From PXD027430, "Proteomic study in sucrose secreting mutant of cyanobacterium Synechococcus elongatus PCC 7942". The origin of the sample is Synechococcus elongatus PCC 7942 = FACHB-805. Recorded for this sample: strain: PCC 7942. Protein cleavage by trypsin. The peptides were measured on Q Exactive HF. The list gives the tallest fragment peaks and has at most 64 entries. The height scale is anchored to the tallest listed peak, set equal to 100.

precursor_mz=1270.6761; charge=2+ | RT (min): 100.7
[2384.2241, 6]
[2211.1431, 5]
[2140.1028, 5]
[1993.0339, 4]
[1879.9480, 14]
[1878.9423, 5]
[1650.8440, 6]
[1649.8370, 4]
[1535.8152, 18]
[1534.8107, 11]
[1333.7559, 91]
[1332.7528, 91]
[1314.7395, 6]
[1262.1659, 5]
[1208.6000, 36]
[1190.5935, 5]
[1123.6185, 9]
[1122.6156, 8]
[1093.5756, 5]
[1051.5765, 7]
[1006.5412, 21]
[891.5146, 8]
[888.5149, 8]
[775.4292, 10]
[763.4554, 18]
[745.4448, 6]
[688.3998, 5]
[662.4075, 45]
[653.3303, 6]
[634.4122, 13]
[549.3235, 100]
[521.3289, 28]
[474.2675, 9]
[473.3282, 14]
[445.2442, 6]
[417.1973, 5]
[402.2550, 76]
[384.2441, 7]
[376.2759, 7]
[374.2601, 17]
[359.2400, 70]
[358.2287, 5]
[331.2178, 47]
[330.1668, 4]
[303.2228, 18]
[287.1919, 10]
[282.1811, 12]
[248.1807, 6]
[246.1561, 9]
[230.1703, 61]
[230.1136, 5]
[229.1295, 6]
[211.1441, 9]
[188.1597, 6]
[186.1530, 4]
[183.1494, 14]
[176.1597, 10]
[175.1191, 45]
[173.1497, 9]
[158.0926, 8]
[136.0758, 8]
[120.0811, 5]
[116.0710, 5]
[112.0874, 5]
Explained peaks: 112.0874 imm. R-NH3 | 120.0811 imm. F | 136.0758 imm. Y | 158.0926 y1-NH3 | 175.1191 y1 | 183.1494 int. PI-CO | 211.1441 int. PI | 229.1295 y2-NH3 | 230.1136 int. TQ | 230.1703 cleaved tag | 246.1561 y2 | 282.1811 int. PIA | 303.2228 a1 | 330.1668 int. TLD | 331.2178 b1 | 359.2400 y3 | 374.2601 a2 | 384.2441 b2-H2O | 402.2550 b2 | 417.1973 int. STLD | 445.2442 int. PIAY | 474.2675 y4 | 521.3289 a3 | 549.3235 b3 | 634.4122 a4 | 662.4075 b4 | 688.3998 y6 | 745.4448 b5-H2O | 763.4554 b5 | 775.4292 y7 | 888.5149 y8 | 891.5146 b6 | 1006.5412 b7 | 1051.5765 y9 | 1093.5756 b8 | 1122.6156 y10 | 1123.6185 y10 isotope | 1190.5935 b9-H2O | 1208.6000 b9 | 1262.1659 prec-NH3^2+ | 1314.7395 y12-H2O | 1332.7528 y12 | 1333.7559 y12 isotope | 1534.8107 y14 | 1535.8152 y14 isotope | 1649.8370 y15 | 1650.8440 y15 isotope | 1878.9423 y17
Likeliest peptide: [TMT6plex]-TAFITQDSDPIAYLSTLDIAR (very high)
Chemical formula: C111[13C]4H183N26[15N]O37
Precursor mass error: +0.1 ppm
Cleavages seen: 18 of 20
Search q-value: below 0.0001
Source protein: Chaperon-like protein for quinone binding in photosystem II (Synpcc7942_2425, Q31KG4)
Residues: 164-184
Organism: Synechococcus elongatus
Measured neutral mass: 2539.338 Da
Stretches of unproven order: P10-I11, T16-L17